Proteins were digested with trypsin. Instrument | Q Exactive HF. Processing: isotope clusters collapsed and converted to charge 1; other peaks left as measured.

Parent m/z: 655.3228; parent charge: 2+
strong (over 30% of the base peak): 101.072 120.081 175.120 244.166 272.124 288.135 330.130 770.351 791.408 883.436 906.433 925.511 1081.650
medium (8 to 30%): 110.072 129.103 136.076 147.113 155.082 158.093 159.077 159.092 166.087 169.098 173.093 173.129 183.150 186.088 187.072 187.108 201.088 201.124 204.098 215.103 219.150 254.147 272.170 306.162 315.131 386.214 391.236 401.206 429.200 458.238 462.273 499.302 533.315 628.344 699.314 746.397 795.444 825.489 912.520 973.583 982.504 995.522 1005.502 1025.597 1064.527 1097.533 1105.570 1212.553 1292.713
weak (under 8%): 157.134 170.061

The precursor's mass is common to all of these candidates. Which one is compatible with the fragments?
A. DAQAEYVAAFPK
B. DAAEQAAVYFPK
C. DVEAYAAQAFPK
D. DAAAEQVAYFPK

A
Matched b and y ions by option: 9 for A, 5 for B, 5 for C and 4 for D.

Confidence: 0.99
Peak identities:
- 101.072: immonium Q
- 120.081: immonium F
- 129.103: y1-H2O+
- 136.076: immonium Y
- 147.113: y1+
- 159.077: a2+
- 187.072: b2+
- 244.166: y2+
- 315.131: b3+
- 391.236: y3+
- 462.273: y4+
- 533.315: y5+
- 795.444: y7+
- 995.522: y9+
- 1105.570: y10-H2O+